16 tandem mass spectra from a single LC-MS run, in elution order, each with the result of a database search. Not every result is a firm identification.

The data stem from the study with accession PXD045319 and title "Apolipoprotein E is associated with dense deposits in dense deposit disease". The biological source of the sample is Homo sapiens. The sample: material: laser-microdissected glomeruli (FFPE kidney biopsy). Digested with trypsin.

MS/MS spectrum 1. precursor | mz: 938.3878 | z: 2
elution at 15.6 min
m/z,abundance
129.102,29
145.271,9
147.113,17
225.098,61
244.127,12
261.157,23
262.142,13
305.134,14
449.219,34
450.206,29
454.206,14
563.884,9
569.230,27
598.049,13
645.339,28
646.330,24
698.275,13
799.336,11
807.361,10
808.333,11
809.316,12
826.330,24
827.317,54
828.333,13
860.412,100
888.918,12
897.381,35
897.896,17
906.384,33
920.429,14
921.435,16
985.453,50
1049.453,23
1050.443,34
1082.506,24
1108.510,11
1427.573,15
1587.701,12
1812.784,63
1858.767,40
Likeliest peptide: HSQTDQ[Deamidated]EPM[Oxidation]C[Carbamidomethyl]PVGMNK (prob. 85%); alternatively HSQTDQ[Deamidated]EP[Oxidation]MC[Carbamidomethyl]PVGMNK (prob. 15%)
The doubt is over which residue is modified.
Mods: deamidation on Q6, oxidation on M9 and carbamidomethylation on C10
Share of listed intensity explained: 37%
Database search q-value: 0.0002
Protein: Collagen alpha-2(IV) chain (COL4A2, P08572)
Position in protein: 1495-1510
Organism: Homo sapiens
Observed mass: 1874.761 Da
Marked peaks for the first candidate:
225.098: b2
827.317: b7
449.219: y4
906.384: parent-64^2
129.102: y1-18
645.339: y6
569.230: b5
261.157: y2
1049.453: y9
147.113: y1
454.206: b4
698.275: b6
244.127: y2-17

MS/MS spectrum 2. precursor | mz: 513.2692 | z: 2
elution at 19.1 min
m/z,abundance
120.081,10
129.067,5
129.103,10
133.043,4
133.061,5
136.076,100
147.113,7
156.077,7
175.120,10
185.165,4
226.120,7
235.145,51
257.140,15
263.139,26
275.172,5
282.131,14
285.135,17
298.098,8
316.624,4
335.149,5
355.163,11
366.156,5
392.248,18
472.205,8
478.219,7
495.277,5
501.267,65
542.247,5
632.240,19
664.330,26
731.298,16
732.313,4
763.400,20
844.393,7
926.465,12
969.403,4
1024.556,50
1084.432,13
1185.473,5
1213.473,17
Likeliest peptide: VYVYPQ[Deamidated]QK (prob. 90%); alternatively VYVYPQQ[Deamidated]K (prob. 5%)
The doubt is over which residue is modified.
Mods: deamidation on Q6
Share of listed intensity explained: 53%
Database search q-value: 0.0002
Protein: Exostosin-1 (EXT1, Q16394)
Position in protein: 116-123
Organism: Homo sapiens
Observed mass: 1024.524 Da
Marked peaks for the first candidate:
136.076: immonium Y
501.267: y4
235.145: a2
664.330: y5
263.139: b2
763.400: y6
926.465: y7
355.163: internal PQ[Deamidated]Q
129.103: y1-18
147.113: y1
275.172: y2

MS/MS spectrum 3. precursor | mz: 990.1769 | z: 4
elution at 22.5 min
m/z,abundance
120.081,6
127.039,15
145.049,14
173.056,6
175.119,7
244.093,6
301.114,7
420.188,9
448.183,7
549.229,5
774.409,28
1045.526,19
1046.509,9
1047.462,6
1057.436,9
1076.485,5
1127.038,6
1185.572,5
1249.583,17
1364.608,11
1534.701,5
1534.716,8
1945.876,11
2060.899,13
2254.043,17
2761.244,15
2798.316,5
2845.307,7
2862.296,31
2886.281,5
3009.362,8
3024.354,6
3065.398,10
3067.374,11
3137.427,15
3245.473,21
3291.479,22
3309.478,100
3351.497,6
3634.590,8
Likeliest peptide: unidentified
Observed mass: 3956.678 Da

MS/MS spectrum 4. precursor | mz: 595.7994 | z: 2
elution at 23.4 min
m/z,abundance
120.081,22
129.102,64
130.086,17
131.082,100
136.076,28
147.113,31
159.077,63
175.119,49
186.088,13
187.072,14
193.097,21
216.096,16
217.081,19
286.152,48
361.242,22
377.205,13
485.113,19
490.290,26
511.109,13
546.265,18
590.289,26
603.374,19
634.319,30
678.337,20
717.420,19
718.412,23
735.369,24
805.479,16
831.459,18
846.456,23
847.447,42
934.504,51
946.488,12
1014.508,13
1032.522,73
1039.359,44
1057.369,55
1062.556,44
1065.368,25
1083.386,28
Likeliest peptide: SAGQ[Deamidated]ENLETLK (prob. 60%); alternatively SAGQEN[Deamidated]LETLK (prob. 40%)
The doubt is over which residue is modified.
Protein: Nestin (NES, P48681)
Position in protein: 831-841
Organism: Homo sapiens
Observed mass: 1189.584 Da
Marked peaks for the first candidate:
131.082: a2
1032.522: y9
129.102: y1-18
159.077: b2
147.113: y1
490.290: y4
846.456: y7
361.242: y3
717.420: y6
603.374: y5
130.086: y1-17
216.096: b3
1014.508: y9-18

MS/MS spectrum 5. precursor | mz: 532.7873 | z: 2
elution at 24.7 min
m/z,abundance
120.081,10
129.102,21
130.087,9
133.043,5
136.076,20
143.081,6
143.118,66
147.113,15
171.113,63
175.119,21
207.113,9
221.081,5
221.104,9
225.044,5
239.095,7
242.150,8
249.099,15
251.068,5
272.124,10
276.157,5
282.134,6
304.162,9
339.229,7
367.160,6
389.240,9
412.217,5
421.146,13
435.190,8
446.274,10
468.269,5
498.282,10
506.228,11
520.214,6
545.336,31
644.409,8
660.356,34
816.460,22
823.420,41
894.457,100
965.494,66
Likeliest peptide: VAAYDK[Formyl]LEK (prob. 90%)
Mods: formylation on K6
Share of listed intensity explained: 69%
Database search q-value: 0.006
Protein: Myosin-9 (MYH9, P35579)
Position in protein: 1405-1413
Organism: Homo sapiens
Observed mass: 1063.560 Da
Marked peaks:
894.457: y7
965.494: y8
143.118: a2
171.113: b2
823.420: y6
660.356: y5
129.102: y1-18
136.076: immonium Y
147.113: y1
506.228: internal AYDK[Formyl]
272.124: internal DK[Formyl]
389.240: y3
130.087: y1-17
435.190: internal YDK[Formyl]
242.150: b3
143.081: internal AA
276.157: y2
412.217: y6^2

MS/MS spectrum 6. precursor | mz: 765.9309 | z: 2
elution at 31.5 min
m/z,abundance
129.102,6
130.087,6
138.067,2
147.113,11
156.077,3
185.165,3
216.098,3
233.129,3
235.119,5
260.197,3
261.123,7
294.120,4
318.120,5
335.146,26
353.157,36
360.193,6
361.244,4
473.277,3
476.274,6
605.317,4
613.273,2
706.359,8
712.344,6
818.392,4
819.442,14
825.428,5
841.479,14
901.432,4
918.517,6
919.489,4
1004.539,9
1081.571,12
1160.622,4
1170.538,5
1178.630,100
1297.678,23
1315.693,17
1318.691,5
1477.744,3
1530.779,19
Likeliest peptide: LVNSLYPDGSK[Methyl]PVK (prob. 25%); alternatively LVNSLYPD[Methyl]GSKPVK (prob. 5%); alternatively another sequence or form (prob. 70%)
The doubt is over which residue is modified.
Observed mass: 1529.847 Da
Marked peaks for the first candidate:
841.479: y8
147.113: y1
1004.539: y9
129.102: y1-18
130.087: y1-17
1318.691: y12
185.165: a2

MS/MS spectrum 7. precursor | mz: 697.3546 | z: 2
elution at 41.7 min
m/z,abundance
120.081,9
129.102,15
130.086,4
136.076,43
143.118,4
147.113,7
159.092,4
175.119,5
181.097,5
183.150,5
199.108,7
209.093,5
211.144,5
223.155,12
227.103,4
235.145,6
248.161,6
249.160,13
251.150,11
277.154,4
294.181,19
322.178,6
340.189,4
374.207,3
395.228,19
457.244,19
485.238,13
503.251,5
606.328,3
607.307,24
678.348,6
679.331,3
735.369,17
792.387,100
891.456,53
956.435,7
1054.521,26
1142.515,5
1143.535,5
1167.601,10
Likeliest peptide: unassigned
Observed mass: 1392.695 Da

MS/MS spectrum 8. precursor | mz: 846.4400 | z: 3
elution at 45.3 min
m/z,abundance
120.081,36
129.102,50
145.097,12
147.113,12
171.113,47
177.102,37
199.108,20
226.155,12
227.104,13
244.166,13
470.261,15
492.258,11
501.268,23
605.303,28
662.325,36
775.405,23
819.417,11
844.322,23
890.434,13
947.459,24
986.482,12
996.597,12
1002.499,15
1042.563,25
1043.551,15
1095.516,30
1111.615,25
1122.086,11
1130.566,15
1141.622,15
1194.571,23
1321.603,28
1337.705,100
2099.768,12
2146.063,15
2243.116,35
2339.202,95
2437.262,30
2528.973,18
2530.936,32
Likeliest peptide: TPPASLYHGYLPEN[Deamidated]GVLRPEPTK (prob. 40%); alternatively another sequence or form (prob. 60%)
Observed mass: 2536.298 Da
Marked peaks:
1337.705: y12
2339.202: y21
129.102: y1-18
171.113: a2
1111.615: y10
1042.563: y18^2
199.108: b2
147.113: y1
996.597: y9

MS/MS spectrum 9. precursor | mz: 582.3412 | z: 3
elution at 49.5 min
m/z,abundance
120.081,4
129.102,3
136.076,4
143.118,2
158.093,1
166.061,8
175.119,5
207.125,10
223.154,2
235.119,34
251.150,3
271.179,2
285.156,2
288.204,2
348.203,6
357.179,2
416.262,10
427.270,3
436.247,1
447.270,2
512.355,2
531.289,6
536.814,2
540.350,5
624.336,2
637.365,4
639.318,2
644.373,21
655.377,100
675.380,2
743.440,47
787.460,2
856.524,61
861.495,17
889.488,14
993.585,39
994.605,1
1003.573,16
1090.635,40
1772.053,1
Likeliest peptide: KAGK[Acetyl]LDPHLVLDQLR (prob. 70%); alternatively K[Acetyl]AGKLDPHLVLDQLR (prob. 15%); alternatively another sequence or form (prob. 15%)
The doubt is over which residue is modified.
Protein: Myosin-9 (MYH9, P35579)
Position in protein: 679-693
Organism: Homo sapiens
Observed mass: 1744.002 Da
Marked peaks for the first candidate:
655.377: b6
856.524: y7
743.440: y6
1090.635: y9
993.585: y8
235.119: internal PH
644.373: y5
861.495: a8
889.488: b8
207.125: internal PH-28
416.262: y3
531.289: y4
348.203: internal PHL
175.119: y1
540.350: b5
120.081: b3-18^2
637.365: b6-18
251.150: internal HL
427.270: b4
143.118: immonium K(ac)
536.814: y9-18^2
512.355: a5
288.204: y2
223.154: internal HL-28
675.380: internal PHLVLD
447.270: internal PHLV
271.179: y2-17
357.179: internal LDQ
436.247: b8-18^2
158.093: y1-17

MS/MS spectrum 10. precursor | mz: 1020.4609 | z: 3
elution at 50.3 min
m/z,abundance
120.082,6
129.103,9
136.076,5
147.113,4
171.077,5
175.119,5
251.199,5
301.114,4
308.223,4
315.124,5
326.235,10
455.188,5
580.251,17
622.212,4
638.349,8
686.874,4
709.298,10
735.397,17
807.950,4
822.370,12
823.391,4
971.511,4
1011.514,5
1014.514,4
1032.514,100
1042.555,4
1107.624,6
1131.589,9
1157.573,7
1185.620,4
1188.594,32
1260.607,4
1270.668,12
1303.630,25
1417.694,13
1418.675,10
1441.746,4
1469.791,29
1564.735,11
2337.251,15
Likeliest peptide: LMEFNAC[Carbamidomethyl]RC[Carbamidomethyl]GPC[Carbamidomethyl]FNNGVPILEGTSC[Carbamidomethyl]R (prob. 90%)
Mods: carbamidomethylation on C7, carbamidomethylation on C9, carbamidomethylation on C12 and carbamidomethylation on C25
Share of listed intensity explained: 44%
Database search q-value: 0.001
Protein: Complement component C8 alpha chain (C8A, P07357)
Position in protein: 491-516
Organism: Homo sapiens
Observed mass: 3058.361 Da
Marked peaks:
1032.514: y9
1188.594: y11
580.251: y5
822.370: y7
709.298: y6
1131.589: y10
120.082: immonium F
175.119: y1
1014.514: y9-18

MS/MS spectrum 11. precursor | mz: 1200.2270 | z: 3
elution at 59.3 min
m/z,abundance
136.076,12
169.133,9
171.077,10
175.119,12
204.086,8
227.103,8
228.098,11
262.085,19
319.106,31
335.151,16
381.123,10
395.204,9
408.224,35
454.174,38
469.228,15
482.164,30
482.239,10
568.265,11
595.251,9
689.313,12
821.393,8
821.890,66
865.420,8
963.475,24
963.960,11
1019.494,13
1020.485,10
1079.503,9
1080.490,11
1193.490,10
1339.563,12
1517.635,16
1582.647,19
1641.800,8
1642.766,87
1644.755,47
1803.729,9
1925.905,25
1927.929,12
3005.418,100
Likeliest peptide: TC[Carbamidomethyl]GYIPELEYGYVQPSVPPYQ[Deamidated]HGVSVEVNC[Carbamidomethyl]R (prob. 70%); alternatively TC[Carbamidomethyl]GYIPELEYGYVQPSVPPYQHGVSVEVN[Deamidated]C[Carbamidomethyl]R (prob. 5%); alternatively another sequence or form (prob. 25%)
The doubt is over which residue is modified.
Observed mass: 3597.659 Da
Marked peaks for the first candidate:
1642.766: y14
821.890: y14^2
454.174: a4
319.106: b3
482.164: b4
1925.905: y17
963.475: y17^2
262.085: b2
335.151: y2
469.228: internal PELE
1019.494: y9
175.119: y1
689.313: internal PELEYG
136.076: immonium Y
381.123: internal C[Carbamidomethyl]GY
595.251: b5
227.103: internal PE

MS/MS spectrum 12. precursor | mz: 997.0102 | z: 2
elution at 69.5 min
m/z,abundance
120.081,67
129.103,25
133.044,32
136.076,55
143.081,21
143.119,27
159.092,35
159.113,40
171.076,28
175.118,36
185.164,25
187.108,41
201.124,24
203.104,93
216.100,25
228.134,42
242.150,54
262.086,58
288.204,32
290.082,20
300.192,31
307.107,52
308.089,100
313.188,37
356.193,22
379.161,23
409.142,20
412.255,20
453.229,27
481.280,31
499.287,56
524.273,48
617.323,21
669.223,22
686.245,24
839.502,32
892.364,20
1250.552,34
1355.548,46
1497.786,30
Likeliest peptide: SVLQAINLQVQIYNTC[Carbamidomethyl]Q[Deamidated] (prob. 80%); alternatively SVLQAINLQVQIYN[Deamidated]TC[Carbamidomethyl]Q (prob. 5%); alternatively another sequence or form (prob. 15%)
The doubt is over which residue is modified.
Protein: Laminin subunit beta-2 (LAMB2, P55268)
Position in protein: 1782-1798
Organism: Homo sapiens
Observed mass: 1992.006 Da
Marked peaks for the first candidate:
308.089: y2
499.287: b5
136.076: immonium Y
187.108: b2
159.113: a2
313.188: internal LQA
1250.552: y10-17
133.044: immonium C(cam)
839.502: b8
481.280: b5-18
300.192: b3
686.245: y5
379.161: internal YNT
356.193: internal NLQ
669.223: y5-17
412.255: internal VLQA
290.082: y2-18
409.142: y3

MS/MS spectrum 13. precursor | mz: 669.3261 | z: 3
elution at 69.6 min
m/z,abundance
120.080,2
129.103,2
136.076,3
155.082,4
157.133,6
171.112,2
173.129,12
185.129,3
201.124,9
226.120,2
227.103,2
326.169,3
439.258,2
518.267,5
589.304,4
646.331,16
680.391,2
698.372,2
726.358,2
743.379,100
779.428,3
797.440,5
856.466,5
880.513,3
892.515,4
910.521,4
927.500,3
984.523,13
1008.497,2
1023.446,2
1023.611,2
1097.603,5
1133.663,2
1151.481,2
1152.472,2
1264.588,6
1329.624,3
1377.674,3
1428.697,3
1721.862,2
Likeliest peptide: unassigned
Observed mass: 2004.956 Da

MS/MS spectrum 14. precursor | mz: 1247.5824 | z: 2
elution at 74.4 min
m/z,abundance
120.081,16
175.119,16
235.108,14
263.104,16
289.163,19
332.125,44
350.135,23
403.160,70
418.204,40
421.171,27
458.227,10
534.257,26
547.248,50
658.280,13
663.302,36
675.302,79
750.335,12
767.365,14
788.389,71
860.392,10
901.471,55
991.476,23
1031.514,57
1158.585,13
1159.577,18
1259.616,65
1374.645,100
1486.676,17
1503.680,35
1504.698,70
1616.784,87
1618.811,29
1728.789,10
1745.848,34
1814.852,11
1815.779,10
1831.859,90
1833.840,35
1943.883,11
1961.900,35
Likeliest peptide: DFSALESQLQ[Deamidated]DTQELLQEENR (prob. 90%)
Mods: deamidation on Q10
Share of listed intensity explained: 78%
Protein: Myosin-9 (MYH9, P35579)
Position in protein: 1302-1322
Organism: Homo sapiens
Observed mass: 2493.150 Da
Marked peaks:
1374.645: y11
1831.859: y15
1616.784: y13
675.302: y5
788.389: y6
403.160: b4-18
1259.616: y10
901.471: y7
547.248: y4
332.125: b3-18
418.204: y3
663.302: b6
1503.680: y12
421.171: b4
534.257: b5
991.476: b9
350.135: b3
289.163: y2
1486.676: y12-17
120.081: immonium F
263.104: b2
175.119: y1
235.108: a2
1158.585: y9
658.280: y5-17
750.335: b7
1943.883: y16-17
1814.852: y15-17
860.392: b8-18
458.227: internal LESQ

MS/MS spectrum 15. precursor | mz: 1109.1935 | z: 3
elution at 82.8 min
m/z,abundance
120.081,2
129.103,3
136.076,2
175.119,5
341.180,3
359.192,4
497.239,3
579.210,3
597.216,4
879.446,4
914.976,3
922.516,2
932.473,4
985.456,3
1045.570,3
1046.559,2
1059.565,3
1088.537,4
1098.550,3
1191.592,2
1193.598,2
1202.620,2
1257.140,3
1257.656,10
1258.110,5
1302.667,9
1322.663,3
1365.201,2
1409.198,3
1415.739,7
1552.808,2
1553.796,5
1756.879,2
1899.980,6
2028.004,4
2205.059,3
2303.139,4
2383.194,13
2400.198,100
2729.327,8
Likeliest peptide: SGTIC[Trioxidation]SSELPGAFEAAGFHLNEHLYNMIIR (prob. 40%); alternatively another sequence or form (prob. 60%)
Observed mass: 3324.559 Da
Marked peaks:
2400.198: y21
2383.194: y21-17
1302.667: y10
2729.327: y24
1415.739: y11
175.119: y1
359.192: b4
2028.004: y17
2303.139: y20
597.216: b6
1059.565: y8
341.180: b4-18
579.210: b6-18
1257.140: y22^2
1191.592: y21-18^2
120.081: immonium F
1365.201: y24^2
922.516: y7
136.076: immonium Y
1552.808: y12
1756.879: y14

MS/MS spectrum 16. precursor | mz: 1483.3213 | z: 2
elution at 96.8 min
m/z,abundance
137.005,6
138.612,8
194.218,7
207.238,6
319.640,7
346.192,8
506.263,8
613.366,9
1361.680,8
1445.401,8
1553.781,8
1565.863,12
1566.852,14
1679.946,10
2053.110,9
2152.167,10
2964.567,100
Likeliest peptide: VTLADITVVC[Carbamidomethyl]TLLWLYKQVLEPSFR via the M+1 peak (prob. 60%); alternatively another sequence or form (prob. 40%)
Observed mass: 2964.628 Da (M+1 peak)
Marked peaks:
1565.863: y12
2152.167: y17
613.366: b6
2053.110: y16
506.263: y4